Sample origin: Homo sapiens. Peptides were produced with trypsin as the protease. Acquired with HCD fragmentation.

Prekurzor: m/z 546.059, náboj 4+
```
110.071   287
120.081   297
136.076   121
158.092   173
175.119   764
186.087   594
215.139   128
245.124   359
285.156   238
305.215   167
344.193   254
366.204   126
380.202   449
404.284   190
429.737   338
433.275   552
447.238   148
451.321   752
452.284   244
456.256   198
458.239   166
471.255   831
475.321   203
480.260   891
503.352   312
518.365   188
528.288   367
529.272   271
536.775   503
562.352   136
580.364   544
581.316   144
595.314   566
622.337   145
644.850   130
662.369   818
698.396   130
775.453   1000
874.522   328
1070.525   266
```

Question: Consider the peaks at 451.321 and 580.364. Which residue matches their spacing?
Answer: Observed 129.043, residue mass 129.043, matched to glutamate (E).

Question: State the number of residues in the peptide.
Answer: Length: 14 residues.

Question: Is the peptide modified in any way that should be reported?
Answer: Yes, it bears a TMTpro tag on the N-terminus and a TMTpro tag on K14.

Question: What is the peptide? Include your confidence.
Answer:
- (tmtpro)-ETSHVTMVVAELEK(tmtpro)	99%

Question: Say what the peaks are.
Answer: 110.071 immonium H, 305.215 cleaved tag, 380.202 b4++, 429.737 b5++, 451.321 y1+, 471.255 b6-H2O++, 480.260 b6++, 536.775 b7-H2O++, 562.352 y2-H2O+, 580.364 y2+, 595.314 b8++, 622.337 b3+, 644.850 b9++